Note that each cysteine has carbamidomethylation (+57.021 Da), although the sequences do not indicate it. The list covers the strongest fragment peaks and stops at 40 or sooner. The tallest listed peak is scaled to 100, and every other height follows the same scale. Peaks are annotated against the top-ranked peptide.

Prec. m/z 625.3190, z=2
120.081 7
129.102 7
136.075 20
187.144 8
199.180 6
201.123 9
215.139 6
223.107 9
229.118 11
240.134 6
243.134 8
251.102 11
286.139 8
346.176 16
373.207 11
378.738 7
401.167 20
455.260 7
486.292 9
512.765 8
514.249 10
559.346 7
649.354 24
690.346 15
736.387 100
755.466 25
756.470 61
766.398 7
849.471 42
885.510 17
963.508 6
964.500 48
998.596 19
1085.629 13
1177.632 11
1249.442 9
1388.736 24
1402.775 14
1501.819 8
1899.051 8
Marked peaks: 373.207 y3; 486.292 y4; 649.354 y5; 736.387 y6; 849.471 y7; 964.500 y8; 286.139 b3; 401.167 b4; 514.249 b5; 187.144 IT-CO internal; 201.123 IS internal; 215.139 IT internal; 223.107 SY-CO internal; 229.118 DL internal; 251.102 SY internal; 136.075 immonium Y
Top hit: GDLDISYITSR(+10)
ID confidence: 99%
Runners-up: n/a
PTMs: a heavy SILAC label on R11
Calculated monoisotopic mass: 1248.6226 Da
Precursor mass error: +0.7 ppm
Bonds covered: 6 of 10
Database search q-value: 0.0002
Precursor neutral mass: 1248.623 Da

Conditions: Origin (species): Homo sapiens. For digestion, trypsin was used. Instrument for these spectra: Orbitrap Fusion Lumos. These are deconvoluted peaks, so an ion of higher charge, the precursor included, can appear at its 1+ m/z.